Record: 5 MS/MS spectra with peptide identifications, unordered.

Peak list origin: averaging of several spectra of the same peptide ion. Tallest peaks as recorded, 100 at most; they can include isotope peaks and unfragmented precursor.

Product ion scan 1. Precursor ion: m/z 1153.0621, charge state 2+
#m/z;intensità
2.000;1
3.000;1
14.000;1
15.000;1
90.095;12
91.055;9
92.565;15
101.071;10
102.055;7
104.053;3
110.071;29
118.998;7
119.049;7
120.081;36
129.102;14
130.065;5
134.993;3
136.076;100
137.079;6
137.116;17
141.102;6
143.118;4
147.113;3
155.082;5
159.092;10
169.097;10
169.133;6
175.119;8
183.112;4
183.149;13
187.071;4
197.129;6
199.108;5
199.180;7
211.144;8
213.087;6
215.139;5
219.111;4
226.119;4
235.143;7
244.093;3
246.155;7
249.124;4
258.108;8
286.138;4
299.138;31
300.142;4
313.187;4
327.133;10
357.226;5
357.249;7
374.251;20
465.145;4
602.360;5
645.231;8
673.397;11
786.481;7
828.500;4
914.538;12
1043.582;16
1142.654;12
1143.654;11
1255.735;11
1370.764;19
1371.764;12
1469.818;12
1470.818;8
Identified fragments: 147.113 = y1 +K, 374.251 = y3 +RA, 602.360 = y5 +ID, 673.397 = y6 +A, 786.481 = y7 +L, 914.538 = y8 +Q, 1043.582 = y9 +E, 1142.654 = y10 +V, 1255.735 = y11 +I, 1370.764 = y12 +D, 1469.818 = y13 +V, 327.133 = b2 +YY, 129.102 = y1-H2O, 357.226 = y3-NH3, 299.138 = a2, 258.108 = int(EQ), 313.187 = int(QLA), 101.071 = imm Q, 102.055 = imm E, 136.076 = imm Y, 137.079 = imm Y isotope, 300.142 = a2 isotope, 1143.654 = y10 isotope, 1371.764 = y12 isotope, 1470.818 = y13 isotope
Best match: YYGGCEYVDIVEQLAIDRAK (prob. 0.99)
Intensity explained: 54%
Cleavages seen: 12 of 19
Organism: Escherichia coli

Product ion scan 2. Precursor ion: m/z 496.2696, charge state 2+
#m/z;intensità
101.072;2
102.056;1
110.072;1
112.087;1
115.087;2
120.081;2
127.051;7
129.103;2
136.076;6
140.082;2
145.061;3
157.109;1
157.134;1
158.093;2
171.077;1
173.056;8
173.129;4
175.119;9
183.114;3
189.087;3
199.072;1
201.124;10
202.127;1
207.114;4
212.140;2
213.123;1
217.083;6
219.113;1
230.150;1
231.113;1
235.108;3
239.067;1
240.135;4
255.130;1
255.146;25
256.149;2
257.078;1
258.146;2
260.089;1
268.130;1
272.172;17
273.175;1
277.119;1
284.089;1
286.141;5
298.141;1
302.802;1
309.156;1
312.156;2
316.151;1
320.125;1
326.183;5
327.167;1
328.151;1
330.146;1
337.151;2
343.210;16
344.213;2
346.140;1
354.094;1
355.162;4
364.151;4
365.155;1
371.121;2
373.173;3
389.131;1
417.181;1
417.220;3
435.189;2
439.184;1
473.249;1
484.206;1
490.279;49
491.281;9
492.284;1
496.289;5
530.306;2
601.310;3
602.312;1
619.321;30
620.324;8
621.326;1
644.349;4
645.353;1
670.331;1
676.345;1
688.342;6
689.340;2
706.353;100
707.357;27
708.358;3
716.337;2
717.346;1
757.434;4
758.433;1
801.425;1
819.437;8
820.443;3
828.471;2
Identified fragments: 175.119 = y1 +R, 417.220 = y4 +ANG, 530.306 = y5 +L, 644.349 = y6 +N, 757.434 = y7 +L, 828.471 = y8 +A, 235.108 = b2 +YA, 157.109 = y1-H2O, 158.093 = y1-NH3, 207.114 = a2, 112.087 = imm R-NH3, 136.076 = imm Y, 645.353 = y6 isotope, 758.433 = y7 isotope
Best match: YALNLANGR (prob. 0.90)
Intensity explained: 9%
Cleavages seen: 6 of 8

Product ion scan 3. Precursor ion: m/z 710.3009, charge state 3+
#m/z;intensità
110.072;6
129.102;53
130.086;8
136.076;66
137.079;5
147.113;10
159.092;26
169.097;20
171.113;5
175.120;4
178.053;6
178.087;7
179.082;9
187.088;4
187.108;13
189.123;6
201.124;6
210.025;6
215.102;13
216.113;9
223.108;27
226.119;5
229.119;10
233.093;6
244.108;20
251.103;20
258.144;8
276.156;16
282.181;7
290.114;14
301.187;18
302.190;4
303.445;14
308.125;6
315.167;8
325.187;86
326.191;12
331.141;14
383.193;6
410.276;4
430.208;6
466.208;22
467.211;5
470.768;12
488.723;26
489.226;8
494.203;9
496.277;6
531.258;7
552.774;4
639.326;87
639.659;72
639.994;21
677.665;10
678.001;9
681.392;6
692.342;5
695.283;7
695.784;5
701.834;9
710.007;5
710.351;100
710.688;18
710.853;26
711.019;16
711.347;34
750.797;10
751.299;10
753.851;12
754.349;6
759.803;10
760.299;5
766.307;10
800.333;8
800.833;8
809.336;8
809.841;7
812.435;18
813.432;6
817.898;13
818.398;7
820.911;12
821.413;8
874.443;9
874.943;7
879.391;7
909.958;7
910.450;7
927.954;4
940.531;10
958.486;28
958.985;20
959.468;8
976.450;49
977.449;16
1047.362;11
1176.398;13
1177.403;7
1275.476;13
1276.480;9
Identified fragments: 147.113 = y1 +K, 301.187 = y3 +PG, 251.103 = b2 +YS, 308.125 = b3 +G, 494.203 = b4 +W, 129.102 = y1-H2O, 130.086 = y1-NH3, 187.108 = y2-NH3, 695.283 = y12-H2O++, 233.093 = b2-H2O, 290.114 = b3-H2O, 223.108 = a2, 466.208 = a4, 331.141 = int(SGW), 430.208 = int(SGWV), 110.072 = imm H, 136.076 = imm Y, 159.092 = imm W, 137.079 = imm Y isotope, 302.190 = y3 isotope, 467.211 = a4 isotope, 695.784 = y12-H2O++ isotope
Best match: YSGWVEAFDNDEHYDPGK (prob. 0.90)
Intensity explained: 23%
Cleavages seen: 5 of 17

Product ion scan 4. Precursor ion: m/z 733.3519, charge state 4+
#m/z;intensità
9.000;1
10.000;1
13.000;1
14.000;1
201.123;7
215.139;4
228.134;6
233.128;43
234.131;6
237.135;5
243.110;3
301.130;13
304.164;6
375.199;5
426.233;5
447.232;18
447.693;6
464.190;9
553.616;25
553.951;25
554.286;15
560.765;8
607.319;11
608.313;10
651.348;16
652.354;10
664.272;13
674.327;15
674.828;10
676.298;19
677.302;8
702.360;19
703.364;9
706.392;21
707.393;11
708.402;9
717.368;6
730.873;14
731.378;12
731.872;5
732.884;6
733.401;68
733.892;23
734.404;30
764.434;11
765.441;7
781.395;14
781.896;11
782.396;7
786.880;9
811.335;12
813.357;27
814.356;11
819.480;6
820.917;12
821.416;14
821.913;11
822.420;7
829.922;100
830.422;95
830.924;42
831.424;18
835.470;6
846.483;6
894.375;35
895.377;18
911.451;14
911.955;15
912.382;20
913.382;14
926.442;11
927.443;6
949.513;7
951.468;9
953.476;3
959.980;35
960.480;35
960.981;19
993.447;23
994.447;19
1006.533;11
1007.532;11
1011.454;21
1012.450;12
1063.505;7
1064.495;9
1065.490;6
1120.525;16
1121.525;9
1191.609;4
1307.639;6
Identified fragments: 447.232 = y4, 676.298 = y7 +GGD, 813.357 = y8 +H, 926.442 = y9 +I, 1063.505 = y10 +H, 1120.525 = y11 +G, 560.765 = y11++, 301.130 = b2 +YH, 464.190 = b3 +Y, 664.272 = b5 +EA, 811.335 = b6 +F, 912.382 = b7 +T, 1011.454 = b8 +V, 821.416 = y16-H2O++, 951.468 = y18-H2O++, 894.375 = b7-H2O, 447.693 = b7-H2O++, 993.447 = b8-H2O, 677.302 = y7 isotope, 814.356 = y8 isotope, 821.913 = y16-H2O++ isotope, 822.420 = y16-H2O++ 2nd isotope, 895.377 = b7-H2O isotope, 913.382 = b7 isotope, 927.443 = y9 isotope, 994.447 = b8-H2O isotope, 1012.450 = b8 isotope, 1064.495 = y10 isotope, 1065.490 = y10 2nd isotope, 1121.525 = y11 isotope
Best match: YHYEAFTVPYPTLN[Deamidated]LGHIHGGDASNR (prob. 0.99)
Intensity explained: 30%
Cleavages seen: 12 of 25
Organism: Escherichia coli

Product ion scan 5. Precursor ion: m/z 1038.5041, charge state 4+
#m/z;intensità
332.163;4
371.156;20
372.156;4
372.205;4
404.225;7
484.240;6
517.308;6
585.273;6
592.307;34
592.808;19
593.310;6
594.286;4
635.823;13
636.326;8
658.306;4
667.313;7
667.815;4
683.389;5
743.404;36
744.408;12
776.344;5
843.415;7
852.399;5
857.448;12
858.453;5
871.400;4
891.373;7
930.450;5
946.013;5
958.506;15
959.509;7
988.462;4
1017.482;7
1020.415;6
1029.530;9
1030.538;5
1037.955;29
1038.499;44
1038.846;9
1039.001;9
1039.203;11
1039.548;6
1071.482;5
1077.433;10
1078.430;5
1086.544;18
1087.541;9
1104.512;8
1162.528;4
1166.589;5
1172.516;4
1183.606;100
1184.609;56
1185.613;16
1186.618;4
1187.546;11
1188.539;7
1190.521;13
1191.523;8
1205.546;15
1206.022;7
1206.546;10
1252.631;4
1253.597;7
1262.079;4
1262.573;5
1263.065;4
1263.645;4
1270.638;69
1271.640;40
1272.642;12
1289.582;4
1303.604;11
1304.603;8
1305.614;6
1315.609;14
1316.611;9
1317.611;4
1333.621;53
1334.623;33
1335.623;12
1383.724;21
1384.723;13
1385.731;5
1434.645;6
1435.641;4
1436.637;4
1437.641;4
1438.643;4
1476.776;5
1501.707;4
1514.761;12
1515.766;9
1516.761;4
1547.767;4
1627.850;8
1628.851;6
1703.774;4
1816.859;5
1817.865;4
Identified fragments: 404.225 = y4, 517.308 = y5 +L, 743.404 = y7 +PE, 372.205 = y7++, 1086.544 = y21++, 683.389 = b6, 843.415 = b7 +C[Carbamidomethyl], 930.450 = b8 +S, 1017.482 = b9 +S, 1104.512 = b10 +S, 1205.546 = b11 +T, 1333.621 = b12 +Q, 667.313 = b12++, 1501.707 = b14 +PA, 1703.774 = b16 +SD, 852.399 = b16++, 1816.859 = b17 +I, 1262.079 = b23++, 1187.546 = b11-H2O, 594.286 = b11-H2O++, 1315.609 = b12-H2O, 658.306 = b12-H2O++, 1305.614 = a12, 1038.499 = precursor++++, 371.156 = int(PASD), 484.240 = int(PASDI), 372.156 = int(PASD) isotope, 667.815 = b12++ isotope, 744.408 = y7 isotope, 1188.539 = b11-H2O isotope, 1206.546 = b11 isotope, 1262.573 = b23++ isotope, 1263.065 = b23++ 2nd isotope, 1316.611 = b12-H2O isotope, 1317.611 = b12-H2O 2nd isotope, 1334.623 = b12 isotope, 1335.623 = b12 2nd isotope, 1817.865 = b17 isotope
Best match: YVIGHLC[Carbamidomethyl]SSSTQPASDIYEDEGILM[Oxidation]ITPAATAPELTARG (prob. 0.90)
Intensity explained: 36%
Cleavages seen: 15 of 38
Organism: Escherichia coli

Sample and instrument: Origin (species): Escherichia coli. Tandem mass spectra were obtained by HCD.